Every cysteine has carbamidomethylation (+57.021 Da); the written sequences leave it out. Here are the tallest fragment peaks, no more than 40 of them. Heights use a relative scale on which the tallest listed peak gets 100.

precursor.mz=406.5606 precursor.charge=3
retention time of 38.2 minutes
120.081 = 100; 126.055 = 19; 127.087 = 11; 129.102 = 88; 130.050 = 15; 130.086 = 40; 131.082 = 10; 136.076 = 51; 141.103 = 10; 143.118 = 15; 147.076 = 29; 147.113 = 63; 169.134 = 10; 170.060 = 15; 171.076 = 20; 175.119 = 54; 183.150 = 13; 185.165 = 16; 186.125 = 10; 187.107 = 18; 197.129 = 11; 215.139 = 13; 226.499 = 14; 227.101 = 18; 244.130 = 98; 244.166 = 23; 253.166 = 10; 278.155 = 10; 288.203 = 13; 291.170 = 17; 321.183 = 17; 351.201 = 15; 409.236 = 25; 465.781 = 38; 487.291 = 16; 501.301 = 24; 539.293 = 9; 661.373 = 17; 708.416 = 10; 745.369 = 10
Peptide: ESALRPGGVGFK
Confidence: almost certain
Next best: nothing close
Modifications: none; Elemental formula: C54H88N16O16; Monoisotopic mass: 1216.6564 Da; Share of listed intensity explained: 41%; Backbone bonds with an ion: 6 of 11; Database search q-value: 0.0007; Source protein: RCC1-like domain-containing protein (SEUCBS140593_010583, A0ABP0D5F9); Residues whose order the peaks leave open: E1-S2, P6-V9, G10-F11
Assigned peaks: {"y1": 147.11, "y3": 351.20, "y7": 661.37, "y8^2": 409.24, "y9^2": 465.78, "y10^2": 501.30, "y1-18": 129.10, "y1-17": 130.09, "b5-18": 539.29, "imm. F": 120.08}

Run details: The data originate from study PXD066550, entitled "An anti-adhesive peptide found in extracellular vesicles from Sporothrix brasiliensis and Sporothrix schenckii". The material is from Sporothrix sp. The protein sample was treated with trypsin for digestion. Instrument: Orbitrap Exploris 480; fragmentation: HCD.